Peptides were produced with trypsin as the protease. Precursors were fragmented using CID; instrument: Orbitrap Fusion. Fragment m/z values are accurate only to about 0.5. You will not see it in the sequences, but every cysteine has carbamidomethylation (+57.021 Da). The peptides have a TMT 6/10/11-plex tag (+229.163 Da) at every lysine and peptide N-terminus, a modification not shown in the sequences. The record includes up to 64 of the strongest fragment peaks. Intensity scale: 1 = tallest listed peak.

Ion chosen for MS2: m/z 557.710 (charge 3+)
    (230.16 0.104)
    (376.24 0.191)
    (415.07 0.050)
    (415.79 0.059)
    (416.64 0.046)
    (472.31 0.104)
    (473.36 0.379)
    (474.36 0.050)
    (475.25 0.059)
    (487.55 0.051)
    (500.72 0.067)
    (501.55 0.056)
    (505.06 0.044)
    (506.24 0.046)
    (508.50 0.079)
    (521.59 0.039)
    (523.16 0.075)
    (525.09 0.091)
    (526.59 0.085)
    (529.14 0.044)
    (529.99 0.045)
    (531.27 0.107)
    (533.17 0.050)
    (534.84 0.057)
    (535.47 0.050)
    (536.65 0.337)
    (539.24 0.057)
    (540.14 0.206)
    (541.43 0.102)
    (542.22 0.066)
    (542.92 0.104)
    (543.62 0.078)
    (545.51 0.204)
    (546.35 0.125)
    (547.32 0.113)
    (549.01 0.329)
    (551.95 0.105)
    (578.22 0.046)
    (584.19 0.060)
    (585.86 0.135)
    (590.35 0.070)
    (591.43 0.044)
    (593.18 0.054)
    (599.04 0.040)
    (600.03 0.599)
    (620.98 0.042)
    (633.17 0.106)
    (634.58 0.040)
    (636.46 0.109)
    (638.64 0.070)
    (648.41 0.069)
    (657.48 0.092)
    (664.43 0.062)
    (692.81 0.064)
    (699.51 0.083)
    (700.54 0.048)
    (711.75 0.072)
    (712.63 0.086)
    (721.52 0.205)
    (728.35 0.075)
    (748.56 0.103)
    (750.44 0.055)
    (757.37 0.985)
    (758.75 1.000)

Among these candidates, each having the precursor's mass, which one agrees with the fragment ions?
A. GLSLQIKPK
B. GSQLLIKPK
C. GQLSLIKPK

Select A (GLSLQIKPK).

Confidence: almost certain
Identified fragments: {"376.24": "y1+", "472.31": "y4++", "473.36": "y2+", "474.36": "y2+ isotope", "536.65": "y5++", "551.95": "p-H2O+++", "600.03": "b7++", "636.46": "y7++", "728.35": "b5+"}